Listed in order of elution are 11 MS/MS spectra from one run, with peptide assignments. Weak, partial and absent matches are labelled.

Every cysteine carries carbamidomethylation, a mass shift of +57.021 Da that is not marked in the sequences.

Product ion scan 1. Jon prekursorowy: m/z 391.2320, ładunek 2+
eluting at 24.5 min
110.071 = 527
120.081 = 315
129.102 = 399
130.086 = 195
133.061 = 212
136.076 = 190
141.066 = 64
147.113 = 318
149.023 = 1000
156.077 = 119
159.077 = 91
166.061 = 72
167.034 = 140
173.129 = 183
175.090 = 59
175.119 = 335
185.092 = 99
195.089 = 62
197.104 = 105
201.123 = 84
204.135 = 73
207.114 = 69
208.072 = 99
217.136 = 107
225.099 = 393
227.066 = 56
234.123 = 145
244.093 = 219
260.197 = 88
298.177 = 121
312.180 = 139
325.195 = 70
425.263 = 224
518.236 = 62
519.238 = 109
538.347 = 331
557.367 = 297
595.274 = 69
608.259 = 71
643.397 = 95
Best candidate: SHPSILK, fairly confident
Explained peaks: 110.071 (Imm-H), 129.102 (y1-H2O), 130.086 (y1-NH3), 147.113 (y1), 197.104 (a2), 225.099 (b2), 260.197 (y2), 298.177 (PSI internal), 557.367 (y5)

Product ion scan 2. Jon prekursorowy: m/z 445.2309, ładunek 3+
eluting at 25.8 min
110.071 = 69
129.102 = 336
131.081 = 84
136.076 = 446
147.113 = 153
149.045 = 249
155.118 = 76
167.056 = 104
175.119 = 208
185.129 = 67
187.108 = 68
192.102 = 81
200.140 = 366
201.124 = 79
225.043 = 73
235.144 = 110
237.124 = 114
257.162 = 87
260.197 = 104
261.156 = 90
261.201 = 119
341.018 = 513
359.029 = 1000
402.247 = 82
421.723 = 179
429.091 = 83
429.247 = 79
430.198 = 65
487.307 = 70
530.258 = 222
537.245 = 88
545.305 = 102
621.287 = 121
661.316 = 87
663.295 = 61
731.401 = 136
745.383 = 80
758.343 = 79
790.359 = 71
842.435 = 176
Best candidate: NIYTPSKPGDNK, fairly confident
Explained peaks: 129.102 (y1-H2O), 131.081 (y2 2+), 136.076 (Imm-Y), 147.113 (y1), 200.140 (a2), 261.156 (y2), 421.723 (y8 2+), 530.258 (y5), 745.383 (y7), 842.435 (y8)

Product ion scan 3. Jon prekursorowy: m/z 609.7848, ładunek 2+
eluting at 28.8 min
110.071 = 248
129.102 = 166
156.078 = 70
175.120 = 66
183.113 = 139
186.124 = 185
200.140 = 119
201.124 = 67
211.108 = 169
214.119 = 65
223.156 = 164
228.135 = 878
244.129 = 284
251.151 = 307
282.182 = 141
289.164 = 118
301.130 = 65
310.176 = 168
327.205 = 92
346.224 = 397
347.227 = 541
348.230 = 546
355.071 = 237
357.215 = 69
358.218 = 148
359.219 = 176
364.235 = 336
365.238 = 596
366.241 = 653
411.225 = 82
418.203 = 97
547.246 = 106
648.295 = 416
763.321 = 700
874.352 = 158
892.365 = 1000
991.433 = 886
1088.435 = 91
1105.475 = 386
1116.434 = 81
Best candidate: INVEN[+0.9840]TEENR, confident
Explained peaks: 175.120 (y1), 186.124 (NV-CO internal), 200.140 (a2), 211.108 (b2-NH3), 214.119 (NV internal), 228.135 (b2), 289.164 (y2), 310.176 (b3-NH3), 327.205 (b3), 418.203 (y3), 547.246 (y4), 648.295 (y5), 763.321 (y6), 874.352 (y7-H2O), 892.365 (y7), 991.433 (y8), 1105.475 (y9)

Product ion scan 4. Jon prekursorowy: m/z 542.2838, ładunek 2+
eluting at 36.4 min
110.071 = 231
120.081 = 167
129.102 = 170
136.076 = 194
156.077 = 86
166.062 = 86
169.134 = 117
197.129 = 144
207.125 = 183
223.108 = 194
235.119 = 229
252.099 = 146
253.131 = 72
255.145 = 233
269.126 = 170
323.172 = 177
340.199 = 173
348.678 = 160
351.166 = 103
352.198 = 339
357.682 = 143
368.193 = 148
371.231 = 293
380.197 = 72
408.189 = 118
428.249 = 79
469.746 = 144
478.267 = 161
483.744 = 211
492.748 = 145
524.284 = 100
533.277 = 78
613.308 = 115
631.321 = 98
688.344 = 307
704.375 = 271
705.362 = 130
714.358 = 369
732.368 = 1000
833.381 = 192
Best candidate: REFPTTPHV, confident
Explained peaks: 110.071 (Imm-H), 120.081 (Imm-F), 207.125 (PH-CO internal), 235.119 (PH internal), 255.145 (y2), 269.126 (b2-NH3), 352.198 (y3), 357.682 (b6-H2O 2+), 483.744 (b8 2+), 533.277 (precursor-H2O 2+), 613.308 (b5-H2O), 631.321 (b5), 704.375 (a6), 714.358 (b6-H2O), 732.368 (b6)

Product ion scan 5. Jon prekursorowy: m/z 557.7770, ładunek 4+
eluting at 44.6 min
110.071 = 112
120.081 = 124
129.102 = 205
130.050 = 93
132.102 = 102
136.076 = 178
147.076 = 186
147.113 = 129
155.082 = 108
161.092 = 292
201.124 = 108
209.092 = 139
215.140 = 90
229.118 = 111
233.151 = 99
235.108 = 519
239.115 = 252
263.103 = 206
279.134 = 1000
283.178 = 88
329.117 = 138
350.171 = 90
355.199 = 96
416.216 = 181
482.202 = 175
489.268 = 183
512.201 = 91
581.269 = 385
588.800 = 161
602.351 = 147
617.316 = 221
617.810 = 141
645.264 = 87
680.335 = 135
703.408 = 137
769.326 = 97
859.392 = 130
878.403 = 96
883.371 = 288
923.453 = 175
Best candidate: HESAGVVESVGPGVTDYKPGDK, fairly confident
Explained peaks: 110.071 (Imm-H), 129.102 (y1-H2O), 136.076 (Imm-Y), 147.113 (y1), 239.115 (a2), 283.178 (KPG internal), 355.199 (PGVT internal), 416.216 (y4), 482.202 (b5), 581.269 (b6), 588.800 (y11 2+), 617.316 (y12 2+), 680.335 (b7), 878.403 (b9-H2O), 923.453 (y8)

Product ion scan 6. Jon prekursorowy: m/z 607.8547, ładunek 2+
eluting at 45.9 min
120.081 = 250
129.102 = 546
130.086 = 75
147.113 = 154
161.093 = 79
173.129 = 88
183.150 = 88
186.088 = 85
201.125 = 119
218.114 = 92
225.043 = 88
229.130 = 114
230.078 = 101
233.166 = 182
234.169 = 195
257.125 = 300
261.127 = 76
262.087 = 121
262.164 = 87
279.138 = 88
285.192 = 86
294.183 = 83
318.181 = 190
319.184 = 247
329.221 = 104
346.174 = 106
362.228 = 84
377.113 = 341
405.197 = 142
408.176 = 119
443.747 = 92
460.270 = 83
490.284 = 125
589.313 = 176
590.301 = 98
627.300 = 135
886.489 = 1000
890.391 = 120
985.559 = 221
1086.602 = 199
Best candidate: KTVPSLEEALK, confident
Explained peaks: 129.102 (y1-H2O), 130.086 (y1-NH3), 147.113 (y1), 329.221 (b3), 443.747 (y8 2+), 460.270 (y4), 589.313 (y5), 627.300 (PSLEEA internal), 886.489 (y8), 985.559 (y9), 1086.602 (y10)

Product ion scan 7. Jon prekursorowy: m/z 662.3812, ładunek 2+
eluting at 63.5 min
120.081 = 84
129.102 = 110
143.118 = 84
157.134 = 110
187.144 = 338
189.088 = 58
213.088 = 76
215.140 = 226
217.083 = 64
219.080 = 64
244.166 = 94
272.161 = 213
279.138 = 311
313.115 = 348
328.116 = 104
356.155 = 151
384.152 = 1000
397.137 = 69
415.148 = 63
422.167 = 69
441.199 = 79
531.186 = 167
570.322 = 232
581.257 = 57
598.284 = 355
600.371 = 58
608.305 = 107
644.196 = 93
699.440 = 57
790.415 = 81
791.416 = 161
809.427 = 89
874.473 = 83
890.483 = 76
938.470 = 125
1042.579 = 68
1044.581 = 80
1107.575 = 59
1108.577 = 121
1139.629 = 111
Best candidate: ALPDDLVEVKPK, fairly confident
Explained peaks: 129.102 (y1-H2O), 157.134 (a2), 244.166 (y2), 570.322 (y10 2+), 600.371 (y5), 699.440 (y6), 1042.579 (y9), 1139.629 (y10)

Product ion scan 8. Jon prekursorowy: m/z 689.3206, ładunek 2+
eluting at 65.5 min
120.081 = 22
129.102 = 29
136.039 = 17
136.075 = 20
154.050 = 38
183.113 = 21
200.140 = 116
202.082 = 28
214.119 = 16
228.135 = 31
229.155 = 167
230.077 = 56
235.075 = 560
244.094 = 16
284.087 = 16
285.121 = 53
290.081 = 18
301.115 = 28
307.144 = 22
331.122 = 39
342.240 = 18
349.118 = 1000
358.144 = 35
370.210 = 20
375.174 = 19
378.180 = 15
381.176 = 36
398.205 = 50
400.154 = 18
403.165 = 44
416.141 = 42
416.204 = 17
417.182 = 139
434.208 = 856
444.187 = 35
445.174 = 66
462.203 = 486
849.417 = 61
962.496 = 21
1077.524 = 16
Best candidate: NDADISAALEACK, fairly confident
Explained peaks: 129.102 (y1-H2O), 202.082 (a2), 230.077 (b2), 284.087 (b3-NH3), 301.115 (b3), 307.144 (y2), 378.180 (y3), 416.141 (b4), 416.204 (y8-H2O 2+), 849.417 (y8), 962.496 (y9), 1077.524 (y10)

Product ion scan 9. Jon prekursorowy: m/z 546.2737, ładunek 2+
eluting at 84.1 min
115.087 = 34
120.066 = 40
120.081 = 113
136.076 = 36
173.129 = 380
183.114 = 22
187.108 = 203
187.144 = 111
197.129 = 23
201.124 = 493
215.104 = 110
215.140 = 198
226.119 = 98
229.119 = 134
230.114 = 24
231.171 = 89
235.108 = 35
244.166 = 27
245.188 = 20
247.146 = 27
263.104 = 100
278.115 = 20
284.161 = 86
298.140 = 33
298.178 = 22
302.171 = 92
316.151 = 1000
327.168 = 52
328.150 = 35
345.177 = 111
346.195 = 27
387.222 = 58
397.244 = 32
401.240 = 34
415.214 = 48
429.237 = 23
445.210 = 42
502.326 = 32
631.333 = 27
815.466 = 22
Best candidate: FDVTVNAPQT, tentative
Explained peaks: 120.066 (y1), 120.081 (Imm-F), 230.114 (y2-H2O), 235.108 (a2), 263.104 (b2), 327.168 (y3-H2O), 328.150 (y3-NH3), 345.177 (y3), 445.210 (b4-H2O)

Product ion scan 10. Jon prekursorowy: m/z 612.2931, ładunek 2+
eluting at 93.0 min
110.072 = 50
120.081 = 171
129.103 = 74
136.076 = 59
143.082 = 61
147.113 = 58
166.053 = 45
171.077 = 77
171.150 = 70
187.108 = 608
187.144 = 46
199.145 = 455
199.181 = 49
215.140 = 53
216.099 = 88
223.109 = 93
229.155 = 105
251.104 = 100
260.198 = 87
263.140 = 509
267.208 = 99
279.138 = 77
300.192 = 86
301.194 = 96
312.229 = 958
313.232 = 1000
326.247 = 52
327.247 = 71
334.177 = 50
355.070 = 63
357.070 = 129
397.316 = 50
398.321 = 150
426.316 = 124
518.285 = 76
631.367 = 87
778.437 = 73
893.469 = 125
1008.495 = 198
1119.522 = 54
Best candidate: NTDDFLEEIK, fairly confident
Explained peaks: 120.081 (Imm-F), 129.103 (y1-H2O), 147.113 (y1), 216.099 (b2), 260.198 (y2), 518.285 (y4), 631.367 (y5), 778.437 (y6), 893.469 (y7), 1008.495 (y8)

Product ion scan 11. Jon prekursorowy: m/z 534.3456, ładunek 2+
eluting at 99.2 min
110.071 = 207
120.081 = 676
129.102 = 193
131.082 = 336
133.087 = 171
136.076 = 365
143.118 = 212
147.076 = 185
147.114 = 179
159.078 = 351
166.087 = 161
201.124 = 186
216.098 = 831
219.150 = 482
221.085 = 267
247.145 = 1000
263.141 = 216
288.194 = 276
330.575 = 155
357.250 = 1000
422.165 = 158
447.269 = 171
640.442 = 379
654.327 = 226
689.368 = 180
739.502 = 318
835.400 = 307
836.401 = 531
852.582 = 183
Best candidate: SQIVGLIPLK, confident
Explained peaks: 129.102 (y1-H2O), 147.114 (y1), 216.098 (b2), 357.250 (y3), 640.442 (y6), 739.502 (y7), 852.582 (y8)

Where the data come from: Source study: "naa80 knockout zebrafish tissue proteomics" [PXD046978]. Organism: Danio rerio. Tissue lysis in NP-40 buffer, reduction/alkylation, protein aggregation capture on magnetic beads, trypsin/LysC digestion, C18 desalting; nanoLC 50 cm C18, 195 min gradient, Orbitrap Exploris 480 DDA Top15 HCD. Sample conditions: material: gut; genotype: wild type. Enzyme: trypsin. Which instrument and fragmentation? Orbitrap Exploris 480 and HCD.